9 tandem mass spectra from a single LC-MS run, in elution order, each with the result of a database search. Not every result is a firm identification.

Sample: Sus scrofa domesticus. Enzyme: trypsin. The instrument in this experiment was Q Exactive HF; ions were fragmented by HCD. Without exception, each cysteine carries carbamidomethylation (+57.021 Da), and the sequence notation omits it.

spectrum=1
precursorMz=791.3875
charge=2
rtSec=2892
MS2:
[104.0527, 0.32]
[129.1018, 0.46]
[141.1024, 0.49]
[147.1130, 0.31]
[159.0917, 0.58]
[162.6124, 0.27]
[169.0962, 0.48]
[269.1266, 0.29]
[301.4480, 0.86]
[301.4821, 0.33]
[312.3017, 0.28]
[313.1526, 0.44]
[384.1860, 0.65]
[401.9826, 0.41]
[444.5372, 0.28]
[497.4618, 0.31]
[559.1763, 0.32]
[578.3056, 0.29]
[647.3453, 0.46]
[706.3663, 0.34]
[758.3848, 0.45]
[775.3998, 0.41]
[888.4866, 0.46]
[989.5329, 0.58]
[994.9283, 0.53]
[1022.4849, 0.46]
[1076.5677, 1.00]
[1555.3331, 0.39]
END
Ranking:
- SSGSWSTLQTQDRK picked at isotope +1 [0.90]
Calculated monoisotopic mass: 1579.7590 Da; Order not shown by the fragments: S1-W5, T10-R13
What each peak is: y9 = 1076.5677, y8 = 989.5329, immonium W = 159.0917, y1-H2O = 129.1018, y5 = 647.3453, y7 = 888.4866, y6-NH3 = 758.3848, y6 = 775.3998, y1 = 147.1130

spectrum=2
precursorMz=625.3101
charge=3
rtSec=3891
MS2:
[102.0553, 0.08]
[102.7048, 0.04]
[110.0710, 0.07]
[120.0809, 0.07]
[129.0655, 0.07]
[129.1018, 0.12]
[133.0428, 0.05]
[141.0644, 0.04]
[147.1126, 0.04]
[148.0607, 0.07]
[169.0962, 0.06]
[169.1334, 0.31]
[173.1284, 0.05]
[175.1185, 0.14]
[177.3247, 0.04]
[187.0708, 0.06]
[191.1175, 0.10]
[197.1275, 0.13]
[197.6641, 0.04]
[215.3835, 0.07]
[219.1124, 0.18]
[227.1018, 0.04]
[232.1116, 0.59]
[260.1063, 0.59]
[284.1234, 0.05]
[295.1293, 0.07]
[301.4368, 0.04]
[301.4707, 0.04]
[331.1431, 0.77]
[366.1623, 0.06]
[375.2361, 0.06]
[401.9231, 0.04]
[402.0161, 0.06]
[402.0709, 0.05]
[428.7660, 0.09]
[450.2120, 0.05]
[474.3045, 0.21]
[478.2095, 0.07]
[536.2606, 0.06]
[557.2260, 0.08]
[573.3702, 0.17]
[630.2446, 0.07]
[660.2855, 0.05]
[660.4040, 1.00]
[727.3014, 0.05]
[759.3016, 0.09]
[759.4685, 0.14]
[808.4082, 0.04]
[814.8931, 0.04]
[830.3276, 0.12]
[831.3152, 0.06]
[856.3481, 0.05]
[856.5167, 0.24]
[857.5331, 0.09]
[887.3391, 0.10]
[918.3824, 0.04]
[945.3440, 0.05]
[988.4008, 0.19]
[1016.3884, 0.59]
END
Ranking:
- AGEEDRGDGEPVSVVTVR picked at isotope +2 [0.99]
Calculated monoisotopic mass: 1870.9021 Da; Order not shown by the fragments: A1-G2, E3-D8, T16-V17
What each peak is: y6 = 660.4040, b10 = 1016.3884, y8 = 856.5167, y4 = 474.3045, a10 = 988.4008, y5 = 573.3702, y7 = 759.4685, y1 = 175.1185, b8 = 830.3276, b9 = 887.3391, y8 2+ = 428.7660, b11 2+ = 557.2260, immonium E = 102.0553, b2 = 129.0655, y3 = 375.2361, int GEP = 284.1234

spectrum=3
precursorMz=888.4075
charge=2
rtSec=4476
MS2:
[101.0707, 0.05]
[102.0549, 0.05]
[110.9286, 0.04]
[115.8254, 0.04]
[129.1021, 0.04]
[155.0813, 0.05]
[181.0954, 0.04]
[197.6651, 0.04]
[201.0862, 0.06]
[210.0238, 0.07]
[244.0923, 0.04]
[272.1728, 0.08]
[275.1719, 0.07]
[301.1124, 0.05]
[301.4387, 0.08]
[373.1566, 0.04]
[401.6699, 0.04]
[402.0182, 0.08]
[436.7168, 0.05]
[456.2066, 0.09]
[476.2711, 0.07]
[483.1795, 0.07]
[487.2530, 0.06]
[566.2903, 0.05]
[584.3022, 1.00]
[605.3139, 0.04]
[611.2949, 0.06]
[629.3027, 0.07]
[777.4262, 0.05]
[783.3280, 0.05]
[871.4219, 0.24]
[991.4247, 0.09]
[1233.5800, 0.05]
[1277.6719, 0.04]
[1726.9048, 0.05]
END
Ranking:
- EAAGDGAVLYEDPPDQK picked at isotope +1 [0.90]
Calculated monoisotopic mass: 1773.8057 Da; Order not shown by the fragments: E1-A2, A3-L9, Y10-D12, P14-D15, Q16-K17
What each peak is: y5 = 584.3022, y8 = 991.4247, b6-H2O = 483.1795, y11-NH3 2+ = 629.3027, y2 = 275.1719, b2 = 201.0862, y4 = 487.2530, int AGDG = 301.1124, y5-H2O = 566.2903, a1 = 102.0549, immonium Q = 101.0707, y1-H2O = 129.1021, int DQ = 244.0923

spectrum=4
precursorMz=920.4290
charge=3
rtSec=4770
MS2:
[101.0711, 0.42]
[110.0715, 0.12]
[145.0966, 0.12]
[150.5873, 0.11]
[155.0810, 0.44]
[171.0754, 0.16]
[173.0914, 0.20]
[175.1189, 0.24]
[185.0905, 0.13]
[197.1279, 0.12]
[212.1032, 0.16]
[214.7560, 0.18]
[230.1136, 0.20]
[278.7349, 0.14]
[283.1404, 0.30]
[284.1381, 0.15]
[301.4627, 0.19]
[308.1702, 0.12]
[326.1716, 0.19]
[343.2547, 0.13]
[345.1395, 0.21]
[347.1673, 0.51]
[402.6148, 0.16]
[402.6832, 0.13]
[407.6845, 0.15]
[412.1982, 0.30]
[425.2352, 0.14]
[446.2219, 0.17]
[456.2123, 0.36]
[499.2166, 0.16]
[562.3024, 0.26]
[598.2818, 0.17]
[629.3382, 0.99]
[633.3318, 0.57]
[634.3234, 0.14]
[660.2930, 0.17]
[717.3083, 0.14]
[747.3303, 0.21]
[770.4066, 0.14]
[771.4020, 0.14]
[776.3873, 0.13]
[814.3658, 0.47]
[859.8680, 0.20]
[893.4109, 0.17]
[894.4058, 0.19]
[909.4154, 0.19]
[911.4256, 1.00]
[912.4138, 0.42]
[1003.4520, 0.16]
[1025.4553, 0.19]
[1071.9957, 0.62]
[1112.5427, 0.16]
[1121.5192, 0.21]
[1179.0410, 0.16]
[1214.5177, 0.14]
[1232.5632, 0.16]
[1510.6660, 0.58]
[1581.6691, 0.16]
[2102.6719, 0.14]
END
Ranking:
- ATQTDVPVEVHAPMQENPPGPTDGDR picked at isotope +1 [0.99]
Calculated monoisotopic mass: 2757.2664 Da; Order not shown by the fragments: A1-T2, Q3-T4, P7-E9, P13-E16, P21-D23, G24-D25
What each peak is: y9 = 911.4256, y20 2+ = 1071.9957, y14 = 1510.6660, int PVEVHA = 633.3318, y3 = 347.1673, y8 = 814.3658, b2-H2O = 155.0810, immonium Q = 101.0711, y9 2+ = 456.2123, b3-H2O = 283.1404, y1 = 175.1189, y21 2+ = 1121.5192, int QTD = 345.1395, y14-NH3 2+ = 747.3303, b2 = 173.0914, int TQ = 230.1136, y16 2+ = 859.8680, y17 2+ = 909.4154, int PVE = 326.1716, y10 = 1025.4553, y9-NH3 = 894.4058, b6-H2O = 598.2818, y9-H2O = 893.4109, y6 = 660.2930, b5-H2O = 499.2166, int NP = 212.1032, y22 2+ = 1179.0410, y21-H2O 2+ = 1112.5427, y15 = 1581.6691, y8 2+ = 407.6845, int VPVE = 425.2352, y7 = 717.3083, a2 = 145.0966, int VP = 197.1279, immonium H = 110.0715, int VHA = 308.1702

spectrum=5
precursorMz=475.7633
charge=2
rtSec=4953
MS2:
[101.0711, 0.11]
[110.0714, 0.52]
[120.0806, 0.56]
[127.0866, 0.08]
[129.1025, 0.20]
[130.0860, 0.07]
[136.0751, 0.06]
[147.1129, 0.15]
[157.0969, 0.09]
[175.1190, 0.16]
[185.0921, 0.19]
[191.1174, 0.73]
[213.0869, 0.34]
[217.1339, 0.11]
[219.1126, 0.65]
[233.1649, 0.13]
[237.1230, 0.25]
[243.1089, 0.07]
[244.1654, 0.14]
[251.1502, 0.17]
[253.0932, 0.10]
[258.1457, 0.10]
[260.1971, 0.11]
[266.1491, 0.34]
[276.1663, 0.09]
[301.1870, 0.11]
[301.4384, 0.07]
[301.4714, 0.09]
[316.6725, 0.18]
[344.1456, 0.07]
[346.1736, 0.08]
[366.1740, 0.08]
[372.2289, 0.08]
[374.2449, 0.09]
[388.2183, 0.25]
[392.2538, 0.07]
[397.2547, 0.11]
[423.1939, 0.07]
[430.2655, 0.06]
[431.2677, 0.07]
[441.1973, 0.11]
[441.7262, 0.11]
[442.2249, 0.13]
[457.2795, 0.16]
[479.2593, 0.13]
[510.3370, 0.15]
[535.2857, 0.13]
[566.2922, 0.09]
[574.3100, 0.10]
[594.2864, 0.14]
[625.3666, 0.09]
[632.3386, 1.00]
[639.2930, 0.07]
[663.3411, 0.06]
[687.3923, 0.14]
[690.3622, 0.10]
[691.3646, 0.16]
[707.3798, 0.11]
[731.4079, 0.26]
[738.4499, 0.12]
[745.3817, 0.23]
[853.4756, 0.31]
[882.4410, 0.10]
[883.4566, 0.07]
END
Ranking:
- AFVPFSGPK picked at isotope +1 [0.99]
Calculated monoisotopic mass: 948.5069 Da; Order not shown by the fragments: A1-F2
What each peak is: y6 = 632.3386, a2 = 191.1174, b2 = 219.1126, immonium F = 120.0806, y7 = 731.4079, y4 = 388.2183, y1-H2O = 129.1025, y6 2+ = 316.6725, y1 = 147.1129, y2 = 244.1654, y5 = 535.2857, y3 = 301.1870, y1-NH3 = 130.0860

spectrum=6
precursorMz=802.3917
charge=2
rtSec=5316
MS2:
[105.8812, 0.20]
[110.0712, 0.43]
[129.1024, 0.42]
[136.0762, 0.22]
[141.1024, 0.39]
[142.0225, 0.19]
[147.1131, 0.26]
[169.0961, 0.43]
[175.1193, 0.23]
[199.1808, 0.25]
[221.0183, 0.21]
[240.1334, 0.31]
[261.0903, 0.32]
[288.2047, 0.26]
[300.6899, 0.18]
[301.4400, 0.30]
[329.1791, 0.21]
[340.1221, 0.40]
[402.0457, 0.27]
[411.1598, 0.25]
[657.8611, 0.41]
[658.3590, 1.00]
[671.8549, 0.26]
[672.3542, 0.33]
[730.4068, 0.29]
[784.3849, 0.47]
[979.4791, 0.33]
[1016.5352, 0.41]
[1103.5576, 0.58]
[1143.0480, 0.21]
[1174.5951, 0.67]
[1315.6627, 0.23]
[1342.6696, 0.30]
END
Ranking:
- MEPAASSQAALEELR picked at isotope +1 [0.99]
Calculated monoisotopic mass: 1601.7719 Da; Order not shown by the fragments: M1-E2, P3-A4, S7-A9, A10-E13
What each peak is: y11 = 1174.5951, y10 = 1103.5576, y9 = 1016.5352, y13 2+ iso1 = 672.3542, b2 = 261.0903, int PAA = 240.1334, y13 = 1342.6696, y6 = 730.4068, y13 2+ = 671.8549, y2 = 288.2047, y1 = 175.1193

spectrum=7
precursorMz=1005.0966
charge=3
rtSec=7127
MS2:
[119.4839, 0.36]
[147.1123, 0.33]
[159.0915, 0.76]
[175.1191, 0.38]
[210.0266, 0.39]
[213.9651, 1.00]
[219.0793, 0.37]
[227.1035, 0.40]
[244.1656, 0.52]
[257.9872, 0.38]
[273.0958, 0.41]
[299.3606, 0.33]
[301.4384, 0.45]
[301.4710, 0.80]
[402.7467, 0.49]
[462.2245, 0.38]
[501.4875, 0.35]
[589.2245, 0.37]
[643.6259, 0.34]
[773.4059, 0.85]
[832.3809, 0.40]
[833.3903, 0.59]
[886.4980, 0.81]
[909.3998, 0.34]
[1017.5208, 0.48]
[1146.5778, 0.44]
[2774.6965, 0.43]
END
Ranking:
- SMLCEDETTDENPESQEMLEEQLVR picked at isotope +1 [0.85]
Calculated monoisotopic mass: 3011.2682 Da; Order not shown by the fragments: S1-M2, L3-Q16, E20-V24
What each peak is: y6 = 773.4059, y7 = 886.4980, y8 = 1017.5208, y9 = 1146.5778, y1 = 175.1191, b2 = 219.0793

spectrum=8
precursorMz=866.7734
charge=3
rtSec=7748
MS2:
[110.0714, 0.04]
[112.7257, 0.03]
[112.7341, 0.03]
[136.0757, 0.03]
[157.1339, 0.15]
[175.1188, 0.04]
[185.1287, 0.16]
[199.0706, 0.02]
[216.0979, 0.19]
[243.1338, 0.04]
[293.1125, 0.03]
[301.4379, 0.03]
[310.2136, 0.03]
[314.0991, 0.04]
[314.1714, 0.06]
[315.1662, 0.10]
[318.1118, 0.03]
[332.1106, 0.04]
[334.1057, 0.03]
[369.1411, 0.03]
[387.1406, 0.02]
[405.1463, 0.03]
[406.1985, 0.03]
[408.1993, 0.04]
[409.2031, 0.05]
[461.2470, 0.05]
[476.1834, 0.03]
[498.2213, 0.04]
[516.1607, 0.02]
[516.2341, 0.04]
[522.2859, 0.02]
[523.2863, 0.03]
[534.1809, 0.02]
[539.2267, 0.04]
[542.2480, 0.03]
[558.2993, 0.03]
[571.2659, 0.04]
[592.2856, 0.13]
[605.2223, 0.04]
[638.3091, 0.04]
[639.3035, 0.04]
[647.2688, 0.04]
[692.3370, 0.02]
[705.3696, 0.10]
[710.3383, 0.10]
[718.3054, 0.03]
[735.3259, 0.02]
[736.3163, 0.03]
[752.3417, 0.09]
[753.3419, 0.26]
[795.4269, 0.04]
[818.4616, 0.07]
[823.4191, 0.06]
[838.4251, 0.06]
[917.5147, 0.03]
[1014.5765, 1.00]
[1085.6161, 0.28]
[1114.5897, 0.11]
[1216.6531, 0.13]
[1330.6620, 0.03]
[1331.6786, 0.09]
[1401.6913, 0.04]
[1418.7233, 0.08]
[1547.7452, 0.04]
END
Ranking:
- TNVLYELAQYASEPSEQEQLRK picked at isotope +2 [0.60]
What each peak is: b2 = 216.0979, y9 = 1114.5897, b3 = 315.1662, y12 = 1401.6913, y13-NH3 = 1547.7452, immonium Y = 136.0757, y11 = 1330.6620, b2-NH3 = 199.0706

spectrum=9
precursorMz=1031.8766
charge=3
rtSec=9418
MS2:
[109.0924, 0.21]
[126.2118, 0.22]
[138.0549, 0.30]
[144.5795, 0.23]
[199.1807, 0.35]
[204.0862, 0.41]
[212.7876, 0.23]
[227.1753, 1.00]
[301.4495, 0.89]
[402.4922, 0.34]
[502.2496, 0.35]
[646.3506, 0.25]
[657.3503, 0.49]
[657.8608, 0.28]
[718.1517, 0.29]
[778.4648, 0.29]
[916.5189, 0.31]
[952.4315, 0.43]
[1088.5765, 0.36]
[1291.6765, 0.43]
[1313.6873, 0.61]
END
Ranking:
- LLIPDRDPLEEIAESSPQTAANSAAELLK picked at isotope +2 [0.60]
What each peak is: b2 = 227.1753, y13 = 1313.6873, y13 2+ = 657.3503, b11 = 1291.6765, y11 = 1088.5765, a2 = 199.1807, y9 = 916.5189, b11 2+ = 646.3506